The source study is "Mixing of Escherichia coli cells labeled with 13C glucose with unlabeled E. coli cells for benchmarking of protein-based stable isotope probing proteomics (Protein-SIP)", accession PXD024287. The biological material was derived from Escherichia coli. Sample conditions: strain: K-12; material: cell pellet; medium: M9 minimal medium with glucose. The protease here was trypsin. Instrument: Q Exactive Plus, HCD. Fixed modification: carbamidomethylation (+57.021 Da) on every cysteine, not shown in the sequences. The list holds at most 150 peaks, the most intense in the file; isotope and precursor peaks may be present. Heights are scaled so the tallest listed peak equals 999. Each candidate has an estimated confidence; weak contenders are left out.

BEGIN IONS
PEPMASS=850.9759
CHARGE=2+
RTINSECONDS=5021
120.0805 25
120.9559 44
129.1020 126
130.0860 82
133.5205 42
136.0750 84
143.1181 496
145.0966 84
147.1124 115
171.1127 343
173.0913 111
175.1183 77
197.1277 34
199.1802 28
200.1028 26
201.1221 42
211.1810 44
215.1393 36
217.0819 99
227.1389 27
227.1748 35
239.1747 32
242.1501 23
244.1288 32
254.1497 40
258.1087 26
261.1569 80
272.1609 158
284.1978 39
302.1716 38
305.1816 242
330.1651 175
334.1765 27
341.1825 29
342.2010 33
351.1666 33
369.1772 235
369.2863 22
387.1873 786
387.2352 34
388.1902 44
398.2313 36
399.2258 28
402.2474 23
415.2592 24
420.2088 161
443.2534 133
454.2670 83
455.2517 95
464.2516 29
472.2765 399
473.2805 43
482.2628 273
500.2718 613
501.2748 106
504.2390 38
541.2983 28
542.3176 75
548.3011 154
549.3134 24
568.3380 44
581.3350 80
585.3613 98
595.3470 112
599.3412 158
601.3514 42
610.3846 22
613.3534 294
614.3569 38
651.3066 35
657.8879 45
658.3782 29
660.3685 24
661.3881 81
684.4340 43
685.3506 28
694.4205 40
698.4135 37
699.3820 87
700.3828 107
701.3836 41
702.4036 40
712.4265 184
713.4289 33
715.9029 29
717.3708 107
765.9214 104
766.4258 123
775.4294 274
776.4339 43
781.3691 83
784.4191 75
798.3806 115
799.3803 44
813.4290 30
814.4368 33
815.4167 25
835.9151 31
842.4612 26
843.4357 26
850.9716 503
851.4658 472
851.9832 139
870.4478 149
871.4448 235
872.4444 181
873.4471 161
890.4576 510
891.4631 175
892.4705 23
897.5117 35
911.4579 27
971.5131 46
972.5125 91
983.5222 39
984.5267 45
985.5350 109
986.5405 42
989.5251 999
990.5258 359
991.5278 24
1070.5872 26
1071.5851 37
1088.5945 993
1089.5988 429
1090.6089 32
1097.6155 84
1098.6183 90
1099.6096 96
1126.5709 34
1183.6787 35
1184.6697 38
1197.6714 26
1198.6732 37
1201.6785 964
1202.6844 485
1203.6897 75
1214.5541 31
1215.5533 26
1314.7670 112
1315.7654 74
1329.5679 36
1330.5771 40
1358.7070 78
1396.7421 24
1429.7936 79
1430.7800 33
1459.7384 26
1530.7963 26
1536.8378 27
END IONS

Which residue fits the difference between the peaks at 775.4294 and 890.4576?
Between the peaks lies a gap of 115.0282, matching aspartate (D), for which the residue mass is 115.0269.

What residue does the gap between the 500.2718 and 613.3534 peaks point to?
Observed 113.0816, residue mass 113.0841, matched to leucine or isoleucine (L/I).

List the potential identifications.
GITDILVVDNLKDGTK
Match confidence: 0.99

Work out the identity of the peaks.
129.1020 is y1-H2O, 130.0860 is y1-NH3, 143.1181 is a2, 147.1124 is y1, 171.1127 is b2, 197.1277 is internal-IT-H2O, 199.1802 is internal-IL-CO, 215.1393 is internal-IT, 217.0819 is internal-TD, 227.1748 is internal-IL, 244.1288 is internal-KD, 254.1497 is b3-H2O, 272.1609 is b3, 305.1816 is y3, 330.1651 is internal-ITD, 342.2010 is internal-DIL, 369.1772 is b4-H2O, 387.1873 is b4, 388.1902 is b4 13C, 420.2088 is y4, 443.2534 is internal-ITDI, 472.2765 is a5, 473.2805 is a5 13C, 482.2628 is b5-H2O, 500.2718 is b5, 501.2748 is b5 13C, 548.3011 is y5, 585.3613 is a6, 595.3470 is b6-H2O, 613.3534 is b6, 614.3569 is b6 13C, 657.8879 is y12++, 661.3881 is y6, 684.4340 is a7, 712.4265 is b7, 713.4289 is b7 13C, 765.9214 is y14++, 766.4258 is y14++ 13C, 775.4294 is y7, 776.4339 is y7 13C, 842.4612 is p-NH3++, 850.9716 is p++, 851.4658 is p++ 13C, 890.4576 is y8, 891.4631 is y8 13C, 892.4705 is y8 13C2, 971.5131 is y9-H2O, 989.5251 is y9, 990.5258 is y9 13C, 991.5278 is y9 13C2, 1070.5872 is y10-H2O, 1088.5945 is y10, 1089.5988 is y10 13C, 1090.6089 is y10 13C2, 1183.6787 is y11-H2O, 1201.6785 is y11, 1202.6844 is y11 13C, 1203.6897 is y11 13C2, 1314.7670 is y12, 1315.7654 is y12 13C, 1429.7936 is y13, 1536.8378 is b15-H2O
Probably co-isolated: GIATCVLLGNPAEINR (2+, m/z 849.45): 175.1183 is y1, 242.1501 is b3, 402.2474 is y3, 699.3820 is y6, 870.4478 is y8, 983.5222 is y9